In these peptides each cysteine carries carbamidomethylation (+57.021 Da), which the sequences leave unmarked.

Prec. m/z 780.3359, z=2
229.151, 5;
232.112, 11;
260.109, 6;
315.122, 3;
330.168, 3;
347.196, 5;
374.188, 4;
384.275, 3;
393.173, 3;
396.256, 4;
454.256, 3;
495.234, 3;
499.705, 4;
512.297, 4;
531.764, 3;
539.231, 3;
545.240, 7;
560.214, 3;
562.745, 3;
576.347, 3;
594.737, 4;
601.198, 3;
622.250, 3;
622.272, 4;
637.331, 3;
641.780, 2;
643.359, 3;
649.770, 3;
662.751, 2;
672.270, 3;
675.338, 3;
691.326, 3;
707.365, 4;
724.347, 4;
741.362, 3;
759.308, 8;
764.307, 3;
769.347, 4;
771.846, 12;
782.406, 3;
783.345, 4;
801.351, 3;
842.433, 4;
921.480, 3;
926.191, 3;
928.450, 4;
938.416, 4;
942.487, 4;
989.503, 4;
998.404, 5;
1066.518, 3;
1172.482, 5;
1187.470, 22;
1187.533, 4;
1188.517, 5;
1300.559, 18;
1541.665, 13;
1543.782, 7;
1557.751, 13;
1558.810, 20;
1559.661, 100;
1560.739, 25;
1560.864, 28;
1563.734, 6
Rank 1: CVLGDQQHCDEAK, 0.99
Elemental formula: C61H98N20O24S2
Theoretical neutral mass: 1558.6504 Da
Mass error: +4.4 ppm
Intensity explained: 45%
Backbone bonds with an ion: 6 of 12
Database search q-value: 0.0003
Source protein: Ribosomal protein (Rpl10a, Q5XJF6)
Location: 66-78
Stretches of unproven order: C1-V2, G4-D5, C9-D10, E11-K13
Matched peaks: 347.196 (y3), 622.250 (y5), 759.308 (y6), 1187.470 (y10), 1300.559 (y11), 260.109 (b2), 545.240 (b5), 801.351 (b7), 938.416 (b8), 330.168 (y3-NH3), 998.404 (y8-NH3), 499.705 (y8-NH3²⁺), 641.780 (y11-H2O²⁺), 783.345 (b7-H2O), 662.751 (b11-H2O²⁺), 232.112 (a2), 1559.661 (precursor)

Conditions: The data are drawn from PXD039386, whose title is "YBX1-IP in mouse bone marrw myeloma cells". Origin (species): Mus musculus. Cell lysis, YBX1 immunoprecipitation, SDS-PAGE, in-gel reduction (DTT), alkylation (iodoacetamide) and trypsin digestion, peptide extraction with acetonitrile/formic acid; LC-MS/MS on Q Exactive HF. The sample: material: bone marrow myeloma cells; treatment: immunoprecipitation with anti-YBX1 antibody; extract: YBX1 immunoprecipitate, in-gel trypsin digest. Enzyme used for proteolysis: trypsin. Run on Q Exactive HF, fragmented with CID.